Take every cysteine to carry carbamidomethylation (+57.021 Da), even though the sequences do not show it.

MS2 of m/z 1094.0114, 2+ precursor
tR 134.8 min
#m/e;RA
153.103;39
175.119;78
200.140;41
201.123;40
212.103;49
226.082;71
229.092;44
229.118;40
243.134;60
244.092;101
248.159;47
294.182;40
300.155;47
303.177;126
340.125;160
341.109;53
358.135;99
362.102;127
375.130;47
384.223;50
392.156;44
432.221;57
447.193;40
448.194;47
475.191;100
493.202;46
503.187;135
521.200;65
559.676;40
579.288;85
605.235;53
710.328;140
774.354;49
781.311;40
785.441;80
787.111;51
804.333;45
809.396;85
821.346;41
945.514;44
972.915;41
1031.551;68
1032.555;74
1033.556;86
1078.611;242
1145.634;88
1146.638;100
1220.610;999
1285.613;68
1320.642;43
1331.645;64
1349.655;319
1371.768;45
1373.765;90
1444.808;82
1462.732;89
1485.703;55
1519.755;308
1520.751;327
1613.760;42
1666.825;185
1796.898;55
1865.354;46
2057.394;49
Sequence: ENNYFGLEPSNIVMFEQR
Confidence in the match: 99%
Elemental formula: C97H143N25O31S | Backbone bonds with an ion: 13 of 17 | Taxon: Dicentrarchus labrax | Measured neutral mass: 2186.008 Da | Residues whose order the peaks leave open: E1-N2, P9-I12
Matched peaks:
175.119: y1
303.177: y2
432.221: y3
579.288: y4
710.328: y5
809.396: y6
1220.610: y10
1349.655: y11
1462.732: y12
1519.755: y13
1666.825: y14
244.092: b2
358.135: b3
521.200: b4
1331.645: y11-H2O
226.082: b2-H2O
340.125: b3-H2O
341.109: b3-NH3
503.187: b4-H2O
821.346: b7-NH3
493.202: a4
229.092: int(NN)
243.134: int(LE)
300.155: int(GLE)
392.156: int(NNY)
1520.751: y13 isotope

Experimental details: Organism: Dicentrarchus labrax. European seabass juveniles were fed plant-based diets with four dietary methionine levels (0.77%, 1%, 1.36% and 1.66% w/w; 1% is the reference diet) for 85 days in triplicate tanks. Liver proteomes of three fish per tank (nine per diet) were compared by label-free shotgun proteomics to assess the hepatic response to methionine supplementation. The sample: material: liver; time: 85 days of feeding. Enzyme: trypsin. The instrument was Q Exactive.